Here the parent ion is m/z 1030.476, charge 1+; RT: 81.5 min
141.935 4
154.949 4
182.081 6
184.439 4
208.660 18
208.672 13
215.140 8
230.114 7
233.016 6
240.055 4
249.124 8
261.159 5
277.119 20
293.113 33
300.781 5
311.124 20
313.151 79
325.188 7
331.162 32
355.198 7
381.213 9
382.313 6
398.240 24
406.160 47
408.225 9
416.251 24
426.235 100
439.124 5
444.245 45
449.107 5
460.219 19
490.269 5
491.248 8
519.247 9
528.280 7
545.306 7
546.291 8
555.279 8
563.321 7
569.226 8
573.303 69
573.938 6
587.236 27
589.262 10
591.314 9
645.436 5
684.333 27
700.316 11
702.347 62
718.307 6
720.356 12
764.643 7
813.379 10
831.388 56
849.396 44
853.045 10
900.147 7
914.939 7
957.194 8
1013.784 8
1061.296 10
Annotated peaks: 182.081 -> y(1), 215.140 -> int. TI, 230.114 -> b(3), 249.124 -> int. FE-28, 261.159 -> int. IF, 277.119 -> int. FE, 293.113 -> y(2)-18, 311.124 -> y(2), 313.151 -> b(4)-18, 331.162 -> b(4), 406.160 -> int. FEE, 416.251 -> a(5), 426.235 -> b(5)-18, 444.245 -> b(5), 491.248 -> int. TIFE, 519.247 -> int. IFEE, 563.321 -> a(6), 569.226 -> y(4)-18, 573.303 -> b(6)-18, 587.236 -> y(4), 591.314 -> b(6), 700.316 -> y(5), 702.347 -> b(7)-18, 720.356 -> b(7), 831.388 -> b(8)-18, 849.396 -> b(8)
Rank 1: TGATIFEEY (confidence 0.99)
Modified residues: none
Formula: C47H67N9O17
Calculated mass: 1029.4655 Da
Backbone bonds with an ion: 6 of 8
Source protein: ER degradation-enhancing alpha-mannosidase-like protein 3 (EDEM3, Q9BZQ6)
Residues: 243-251
Protein's organism: Homo sapiens
Stretches of unproven order: T1-A3

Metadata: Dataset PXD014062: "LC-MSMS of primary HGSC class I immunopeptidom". Material from Homo sapiens was analysed. Sample conditions: material: ovarian tumor tissue; clinical group: high-grade serous ovarian carcinoma; extract: MHC class I immunoprecipitated peptides (W6/32). Enzyme field: none; sample not digested. MS/MS acquired on Q Exactive HF.